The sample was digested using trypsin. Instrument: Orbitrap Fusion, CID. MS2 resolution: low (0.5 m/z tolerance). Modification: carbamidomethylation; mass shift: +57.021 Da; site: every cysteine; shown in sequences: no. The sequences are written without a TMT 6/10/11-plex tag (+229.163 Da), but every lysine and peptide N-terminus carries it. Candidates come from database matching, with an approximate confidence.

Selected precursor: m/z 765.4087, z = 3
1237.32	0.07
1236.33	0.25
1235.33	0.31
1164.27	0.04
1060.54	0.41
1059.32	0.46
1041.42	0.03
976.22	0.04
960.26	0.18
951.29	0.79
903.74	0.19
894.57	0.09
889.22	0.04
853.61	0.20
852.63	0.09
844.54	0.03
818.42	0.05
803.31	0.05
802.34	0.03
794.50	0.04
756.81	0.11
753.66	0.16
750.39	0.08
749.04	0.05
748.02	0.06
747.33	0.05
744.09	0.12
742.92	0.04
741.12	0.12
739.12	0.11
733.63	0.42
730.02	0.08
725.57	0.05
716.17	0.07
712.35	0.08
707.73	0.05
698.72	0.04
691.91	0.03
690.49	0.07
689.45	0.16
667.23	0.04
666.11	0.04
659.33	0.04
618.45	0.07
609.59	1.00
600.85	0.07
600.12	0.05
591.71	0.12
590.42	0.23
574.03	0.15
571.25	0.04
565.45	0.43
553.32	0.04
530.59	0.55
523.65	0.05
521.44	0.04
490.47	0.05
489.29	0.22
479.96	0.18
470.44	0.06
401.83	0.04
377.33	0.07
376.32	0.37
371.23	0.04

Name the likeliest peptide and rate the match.
DLSQESSSTAPGSEVTIK [near certain, 99%]

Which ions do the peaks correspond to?
376.32  y1
377.33  y1 iso1
489.29  y2
490.47  y2 iso1
530.59  y8^2
565.45  y9^2
574.03  b9-H2O^2
590.42  y3
609.59  b10-H2O^2
618.45  b10^2
689.45  y4
690.49  y4 iso1
730.02  b13-H2O^2
739.12  b13^2
802.34  b5
818.42  y5
852.63  b15^2
894.57  b16-H2O^2
903.74  b16^2
951.29  b17-H2O^2
960.26  b17^2
1059.32  y8
1235.33  b10
1236.33  b10 iso1

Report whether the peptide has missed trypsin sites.
No missed sites.